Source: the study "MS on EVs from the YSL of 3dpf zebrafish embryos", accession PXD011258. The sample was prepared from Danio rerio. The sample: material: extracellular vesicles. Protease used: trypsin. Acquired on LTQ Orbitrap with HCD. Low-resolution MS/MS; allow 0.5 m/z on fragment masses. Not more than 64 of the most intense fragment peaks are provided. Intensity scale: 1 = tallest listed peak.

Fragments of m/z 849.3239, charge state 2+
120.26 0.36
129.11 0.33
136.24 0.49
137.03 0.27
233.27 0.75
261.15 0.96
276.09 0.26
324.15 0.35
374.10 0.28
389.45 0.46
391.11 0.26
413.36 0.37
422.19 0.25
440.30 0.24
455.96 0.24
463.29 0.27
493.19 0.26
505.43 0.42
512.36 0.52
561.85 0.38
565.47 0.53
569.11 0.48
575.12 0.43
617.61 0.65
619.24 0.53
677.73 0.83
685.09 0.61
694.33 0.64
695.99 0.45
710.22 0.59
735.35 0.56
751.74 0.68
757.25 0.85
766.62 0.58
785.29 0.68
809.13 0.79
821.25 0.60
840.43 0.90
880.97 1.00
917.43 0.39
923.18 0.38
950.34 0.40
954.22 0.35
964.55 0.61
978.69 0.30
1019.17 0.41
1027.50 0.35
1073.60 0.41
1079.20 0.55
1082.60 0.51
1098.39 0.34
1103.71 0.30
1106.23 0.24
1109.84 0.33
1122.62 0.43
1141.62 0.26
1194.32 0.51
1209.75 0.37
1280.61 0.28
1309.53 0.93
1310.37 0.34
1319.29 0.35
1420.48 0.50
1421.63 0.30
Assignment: LFQDDDDDDGGDENK [0.99]
Modified residues: none
Precursor error: -0.2 ppm
From protein: Transporter (slc6a5, Q5W8I5)
Protein's organism: Danio rerio
Explained peaks: 120.26 Imm-F, 129.11 y_1-H2O, 233.27 a_2, 261.15 y_2 or b_2, 505.43 y_4, 619.24 y_6 or b_5, 840.43 p-H2O²⁺, 964.55 y_9 or b_8, 1079.20 y_10 or b_9, 1194.32 y_11, 1309.53 y_12, 1310.37 y_12+i